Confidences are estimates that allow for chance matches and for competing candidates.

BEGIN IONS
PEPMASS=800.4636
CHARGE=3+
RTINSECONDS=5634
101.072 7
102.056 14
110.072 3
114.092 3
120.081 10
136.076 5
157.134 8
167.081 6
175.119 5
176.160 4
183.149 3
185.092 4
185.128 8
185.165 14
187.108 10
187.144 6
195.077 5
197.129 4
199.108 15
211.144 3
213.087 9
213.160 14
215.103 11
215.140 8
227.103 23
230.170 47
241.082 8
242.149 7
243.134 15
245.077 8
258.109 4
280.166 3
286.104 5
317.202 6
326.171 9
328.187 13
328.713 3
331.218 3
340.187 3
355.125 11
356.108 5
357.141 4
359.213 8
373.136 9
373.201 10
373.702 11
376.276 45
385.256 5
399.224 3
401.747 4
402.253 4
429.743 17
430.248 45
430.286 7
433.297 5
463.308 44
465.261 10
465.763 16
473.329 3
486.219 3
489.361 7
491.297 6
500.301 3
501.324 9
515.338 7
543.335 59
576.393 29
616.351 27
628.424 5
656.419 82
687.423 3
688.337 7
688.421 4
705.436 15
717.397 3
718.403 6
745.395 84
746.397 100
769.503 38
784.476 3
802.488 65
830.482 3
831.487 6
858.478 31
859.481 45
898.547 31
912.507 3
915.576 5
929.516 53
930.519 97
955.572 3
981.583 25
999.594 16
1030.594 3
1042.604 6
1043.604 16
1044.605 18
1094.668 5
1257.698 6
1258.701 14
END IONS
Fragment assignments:
- imm. Q, 101.072
- imm. E, 102.056
- intact tag, 230.170
- int(DLP), 326.171
- a1, 331.218
- int(LPE), 340.187
- int(QED-H2O), 355.125
- b1, 359.213
- int(QED), 373.136
- y1, 376.276
- y5++, 401.747
- a2, 402.253
- b2, 430.248
- y2, 463.308
- int(LQED), 486.219
- a3, 515.338
- b3, 543.335
- y3, 576.393
- a4, 628.424
- b4, 656.419
- y4-H2O, 687.423
- y4, 705.436
- b5, 769.503
- y5-H2O, 784.476
- y5, 802.488
- b6, 898.547
- y6, 915.576
- b7-H2O, 981.583
- b7, 999.594
- y7, 1030.594
- b8-H2O, 1094.668
Peptide call: [TMT6plex]-EAIILETLQEDLPEISK[TMT6plex]
Certainty: high
Theoretical neutral mass: 2398.3613 Da; Mass error: +3.2 ppm; Matched intensity: 42%; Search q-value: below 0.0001; Protein: Nesprin-2 (Syne2, Q6ZWQ0); Location: 3472-3488; Organism: Mus musculus

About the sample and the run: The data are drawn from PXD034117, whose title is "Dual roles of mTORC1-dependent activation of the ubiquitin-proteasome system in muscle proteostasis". Sample species: Mus musculus. Conditions of this sample: material: skeletal muscle. Proteolysis: trypsin. Acquired on Q Exactive HF.